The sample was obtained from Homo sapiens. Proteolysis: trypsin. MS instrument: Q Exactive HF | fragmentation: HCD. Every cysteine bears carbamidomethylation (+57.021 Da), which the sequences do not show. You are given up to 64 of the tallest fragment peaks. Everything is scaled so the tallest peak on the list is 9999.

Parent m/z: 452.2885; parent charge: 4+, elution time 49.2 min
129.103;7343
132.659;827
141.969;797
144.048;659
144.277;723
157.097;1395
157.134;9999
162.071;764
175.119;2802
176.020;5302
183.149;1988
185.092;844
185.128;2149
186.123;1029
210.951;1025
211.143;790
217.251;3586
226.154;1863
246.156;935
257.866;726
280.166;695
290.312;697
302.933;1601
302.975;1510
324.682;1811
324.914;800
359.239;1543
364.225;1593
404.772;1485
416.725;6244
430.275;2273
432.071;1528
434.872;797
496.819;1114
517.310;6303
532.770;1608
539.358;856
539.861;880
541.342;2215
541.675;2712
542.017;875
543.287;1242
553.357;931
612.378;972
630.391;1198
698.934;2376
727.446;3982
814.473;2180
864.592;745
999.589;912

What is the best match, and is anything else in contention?
ALPKKGVLGKSPLSALAR [99%]

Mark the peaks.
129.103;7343 [int GV-CO]
132.659;827 [n/a]
141.969;797 [n/a]
144.048;659 [n/a]
144.277;723 [n/a]
157.097;1395 [int GV]
157.134;9999 [a(2)]
162.071;764 [n/a]
175.119;2802 [y(1)]
176.020;5302 [n/a]
183.149;1988 [int LP-CO]
185.092;844 [int SP]
185.128;2149 [b(2)]
186.123;1029 [int KG]
210.951;1025 [n/a]
211.143;790 [int LP]
217.251;3586 [n/a]
226.154;1863 [int PK]
246.156;935 [y(2)]
257.866;726 [n/a]
280.166;695 [n/a]
290.312;697 [n/a]
302.933;1601 [n/a]
302.975;1510 [n/a]
324.682;1811 [n/a]
324.914;800 [n/a]
359.239;1543 [y(3)]
364.225;1593 [y(7)(2+)]
404.772;1485 [n/a]
416.725;6244 [n/a]
430.275;2273 [y(4)]
432.071;1528 [n/a]
434.872;797 [n/a]
496.819;1114 [n/a]
517.310;6303 [y(5)]
532.770;1608 [n/a]
539.358;856 [n/a]
539.861;880 [n/a]
541.342;2215 [y(16)(3+)]
541.675;2712 [y(16)(3+) M+1]
542.017;875 [n/a]
543.287;1242 [n/a]
553.357;931 [n/a]
612.378;972 [y(6)-H2O]
630.391;1198 [y(6)]
698.934;2376 [y(14)(2+)]
727.446;3982 [y(7)]
814.473;2180 [y(8)]
864.592;745 [n/a]
999.589;912 [y(10)]

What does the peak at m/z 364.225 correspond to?
The ion y(7)(2+) gives the peak at m/z 364.225; it corresponds to the last 7 residues (PLSALAR), charge 2+.

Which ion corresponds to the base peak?
Peak m/z 157.134 -> a(2): the first 2 residues (AL), charge 1+, minus CO.